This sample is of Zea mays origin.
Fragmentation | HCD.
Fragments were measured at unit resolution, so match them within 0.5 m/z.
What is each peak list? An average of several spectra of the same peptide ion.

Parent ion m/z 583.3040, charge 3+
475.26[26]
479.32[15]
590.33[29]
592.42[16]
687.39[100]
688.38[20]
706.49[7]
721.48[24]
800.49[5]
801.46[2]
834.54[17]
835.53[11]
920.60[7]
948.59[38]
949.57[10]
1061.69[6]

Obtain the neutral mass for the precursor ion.
1746.890 Da, i.e. (m/z − 1.00728) × 3.

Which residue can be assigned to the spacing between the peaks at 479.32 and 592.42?
Measured gap 113.10 versus residue mass 113.08: a match to leucine or isoleucine (L/I).

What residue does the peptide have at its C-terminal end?
Arginine, i.e. R.

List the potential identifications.
LEVHIEINLPDENGR
Assignment confidence: 99%

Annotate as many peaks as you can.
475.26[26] y(4)
479.32[15] b(4)
590.33[29] y(5)
592.42[16] b(5)
687.39[100] y(6)
688.38[20] y(6) 13C
706.49[7] unassigned
721.48[24] b(6)
800.49[5] y(7)
801.46[2] y(7) 13C
834.54[17] b(7)
835.53[11] b(7) 13C
920.60[7] a(8)
948.59[38] b(8)
949.57[10] b(8) 13C
1061.69[6] b(9)

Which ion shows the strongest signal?
At m/z 687.39: y(6), corresponding to the last 6 residues (PDENGR), charge 1+.